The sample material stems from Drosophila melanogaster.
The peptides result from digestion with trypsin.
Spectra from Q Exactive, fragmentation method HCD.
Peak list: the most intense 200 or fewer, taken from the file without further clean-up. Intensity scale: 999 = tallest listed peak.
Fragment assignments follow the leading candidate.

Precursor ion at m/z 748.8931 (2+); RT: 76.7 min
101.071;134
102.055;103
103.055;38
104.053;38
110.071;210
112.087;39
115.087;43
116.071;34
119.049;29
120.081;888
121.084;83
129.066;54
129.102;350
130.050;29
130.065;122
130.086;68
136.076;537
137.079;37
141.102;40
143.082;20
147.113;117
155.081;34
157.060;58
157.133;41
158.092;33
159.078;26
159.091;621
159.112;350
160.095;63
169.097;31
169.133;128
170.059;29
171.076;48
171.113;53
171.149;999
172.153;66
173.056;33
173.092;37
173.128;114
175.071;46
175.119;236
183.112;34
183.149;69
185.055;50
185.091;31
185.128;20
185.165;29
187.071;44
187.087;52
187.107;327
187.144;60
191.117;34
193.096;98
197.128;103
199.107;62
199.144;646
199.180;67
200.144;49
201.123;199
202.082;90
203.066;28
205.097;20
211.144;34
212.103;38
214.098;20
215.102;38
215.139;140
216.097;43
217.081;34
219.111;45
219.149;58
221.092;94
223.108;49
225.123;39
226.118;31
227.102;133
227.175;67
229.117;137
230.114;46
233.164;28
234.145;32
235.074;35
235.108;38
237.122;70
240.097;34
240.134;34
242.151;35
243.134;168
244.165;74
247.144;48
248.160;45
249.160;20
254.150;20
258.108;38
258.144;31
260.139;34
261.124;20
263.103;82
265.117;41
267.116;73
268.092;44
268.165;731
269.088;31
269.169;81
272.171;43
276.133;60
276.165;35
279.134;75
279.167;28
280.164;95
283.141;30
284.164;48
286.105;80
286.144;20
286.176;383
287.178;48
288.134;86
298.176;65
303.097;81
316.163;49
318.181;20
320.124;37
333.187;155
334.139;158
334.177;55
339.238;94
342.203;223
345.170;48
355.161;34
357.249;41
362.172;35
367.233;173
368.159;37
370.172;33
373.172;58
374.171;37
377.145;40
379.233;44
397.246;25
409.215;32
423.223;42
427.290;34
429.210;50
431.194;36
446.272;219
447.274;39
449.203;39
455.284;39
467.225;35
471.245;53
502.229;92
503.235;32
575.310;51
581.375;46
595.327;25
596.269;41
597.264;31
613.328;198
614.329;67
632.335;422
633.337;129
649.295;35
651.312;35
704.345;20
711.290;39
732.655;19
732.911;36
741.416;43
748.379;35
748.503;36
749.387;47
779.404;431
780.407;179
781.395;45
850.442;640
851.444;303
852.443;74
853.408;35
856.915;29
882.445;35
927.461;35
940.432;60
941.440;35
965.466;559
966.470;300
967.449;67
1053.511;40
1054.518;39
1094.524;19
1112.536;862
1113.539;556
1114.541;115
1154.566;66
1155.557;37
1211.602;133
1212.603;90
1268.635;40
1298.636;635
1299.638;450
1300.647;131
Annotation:
  171.149 a2
  120.081 immonium F
  1112.536 y10
  268.165 b3-H2O
  199.144 b2
  850.442 y8
  1298.636 y12
  965.466 y9
  1113.539 y10 isotope
  1299.638 y12 isotope
  779.404 y7
  632.335 y6
  286.176 b3
  159.112 int(VS-CO)
  187.107 int(VS)
  851.444 y8 isotope
  966.470 y9 isotope
  175.119 y1
  446.272 y4
  780.407 y7 isotope
  367.233 b4-H2O
  243.134 int(EI)
  334.139 int(FDA)
  333.187 y3
  215.139 int(EI-CO)
  1211.602 y11
  1300.647 y12 2nd isotope
  633.337 y6 isotope
  1114.541 y10 2nd isotope
  102.055 immonium E
  1212.603 y11 isotope
  121.084 immonium F isotope
  263.103 int(FD)
  269.169 b3-H2O isotope
  852.443 y8 2nd isotope
  172.153 a2 isotope
  276.133 int(AFG)
  219.149 int(VF-CO)
  334.177 int(SVF)
  171.113 int(IG)
  575.310 y5
  316.163 y3-NH3
  247.144 int(VF)
  287.178 b3 isotope
  219.111 int(AF)
  187.071 int(DA)
  112.087 immonium R-NH3
  447.274 y4 isotope
  449.203 int(SVFD)
  225.123 int(EI-H2O)
  235.108 int(FD-CO)
  362.172 int(VFD)
  276.165 y2
  191.117 int(AF-CO)
  158.092 y1-NH3
  169.097 int(VS-H2O)
  159.078 int(GT)
  205.097 int(FG)
  1094.524 y10-H2O
Interpretation: VVSVFDAFGEIGTR
Match probability: 0.99
PTMs: none
Elemental formula: C68H105N17O21
Calculated monoisotopic mass: 1495.7671 Da
Intensity explained: 59%
Bond coverage: 12 of 13
Taxon: Drosophila melanogaster
Specificity: one end was not made by the enzyme